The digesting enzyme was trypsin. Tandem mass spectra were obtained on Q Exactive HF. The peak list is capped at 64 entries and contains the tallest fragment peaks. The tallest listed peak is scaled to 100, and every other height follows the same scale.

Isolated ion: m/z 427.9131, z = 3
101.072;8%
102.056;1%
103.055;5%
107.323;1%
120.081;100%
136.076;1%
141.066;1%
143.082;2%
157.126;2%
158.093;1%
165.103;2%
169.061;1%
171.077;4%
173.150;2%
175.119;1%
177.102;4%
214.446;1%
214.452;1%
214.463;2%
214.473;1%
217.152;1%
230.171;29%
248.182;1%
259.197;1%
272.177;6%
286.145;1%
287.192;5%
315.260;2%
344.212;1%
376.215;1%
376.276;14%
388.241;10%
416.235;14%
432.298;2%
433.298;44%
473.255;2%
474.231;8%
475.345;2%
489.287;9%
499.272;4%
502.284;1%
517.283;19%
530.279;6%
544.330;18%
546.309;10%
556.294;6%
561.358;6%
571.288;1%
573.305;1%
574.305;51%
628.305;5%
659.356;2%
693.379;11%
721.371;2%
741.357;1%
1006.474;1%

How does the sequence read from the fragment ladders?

The precursor ion at m/z 427.9131 carries charge 3+, so its neutral mass is 1280.717 Da.

Series: y; read from: C-terminus; start: water plus a proton (19.018):
y1 376.276: +357.258 = K(+229.16)
y2 433.298: +57.022 = G
y3 561.358: +128.060 = Q
Going from the last y ion to the whole peptide (MH+): 720.37 = residues not identified by this step

Starting from a proton (1.007), the b series reads from the N-terminus:
b1 287.192: +286.185 = G with the terminal +229.16
b2 416.235: +129.043 = E
b3 517.283: +101.048 = T
b4 574.305: +57.022 = G
b5 721.371: +147.066 = F
Beyond the last b ion, up to the whole peptide (MH+, less water): 542.34 = residues not identified by this step

The peptide [TMT6plex]-GETGFQGK[TMT6plex] is the match, with a theoretical mass of 1280.713 Da.

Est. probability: 99%
Peak labels:
| m/z | ion |
|---|---|
| 101.072 | immonium Q |
| 102.056 | immonium E |
| 120.081 | immonium F |
| 217.152 | y2^2 |
| 230.171 | intact tag |
| 259.197 | a1 |
| 287.192 | b1 |
| 376.276 | y1 |
| 388.241 | a2 |
| 416.235 | b2 |
| 433.298 | y2 |
| 489.287 | a3 |
| 499.272 | b3-H2O |
| 517.283 | b3 |
| 544.330 | y3-NH3 |
| 546.309 | a4 |
| 556.294 | b4-H2O |
| 561.358 | y3 |
| 574.305 | b4 |
| 693.379 | a5 |
| 721.371 | b5 |